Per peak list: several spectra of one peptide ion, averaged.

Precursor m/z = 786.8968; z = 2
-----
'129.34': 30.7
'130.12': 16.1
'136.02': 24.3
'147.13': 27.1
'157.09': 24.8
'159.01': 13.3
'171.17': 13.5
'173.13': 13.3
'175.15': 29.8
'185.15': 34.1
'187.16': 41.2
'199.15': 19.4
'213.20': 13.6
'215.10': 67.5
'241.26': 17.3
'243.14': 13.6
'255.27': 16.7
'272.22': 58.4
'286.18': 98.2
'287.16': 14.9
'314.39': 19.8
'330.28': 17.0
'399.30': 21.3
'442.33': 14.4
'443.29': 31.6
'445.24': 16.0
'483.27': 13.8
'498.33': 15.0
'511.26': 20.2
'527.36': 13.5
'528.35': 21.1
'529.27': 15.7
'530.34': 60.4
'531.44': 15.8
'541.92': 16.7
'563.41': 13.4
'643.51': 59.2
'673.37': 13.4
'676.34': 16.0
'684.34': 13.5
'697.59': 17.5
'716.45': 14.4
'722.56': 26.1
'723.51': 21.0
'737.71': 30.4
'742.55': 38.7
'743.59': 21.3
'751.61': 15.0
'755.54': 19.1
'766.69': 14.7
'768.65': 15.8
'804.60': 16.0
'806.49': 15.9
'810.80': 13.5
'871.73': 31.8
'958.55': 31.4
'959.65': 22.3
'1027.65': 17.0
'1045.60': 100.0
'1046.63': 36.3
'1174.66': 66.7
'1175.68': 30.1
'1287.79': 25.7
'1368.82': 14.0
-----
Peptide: DVALESSEVISGNPR
Confidence: firm
PTMs: none
Molecular formula: C65H109N19O26
Share of listed intensity explained: 58%
Backbone bonds with an ion: 12 of 14
Assigned peaks: y1-H2O at 157.09, y1 at 175.15, a2 at 187.16, b2 at 215.10, y2-NH3 at 255.27, y2 at 272.22, b3 at 286.18, b4 at 399.30, y4 at 443.29, b5 at 528.35, y5 at 530.34, y5 isotope at 531.44, y6 at 643.51, b7-H2O at 684.34, y7 at 742.55, y7 isotope at 743.59, y8 at 871.73, y9 at 958.55, y9 isotope at 959.65, y10 at 1045.60, y10 isotope at 1046.63, y11 at 1174.66, y11 isotope at 1175.68, y12 at 1287.79

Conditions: Sample from Zea mays. For these spectra the fragmentation method was HCD. Fragments were measured at unit resolution, so match them within 0.5 m/z.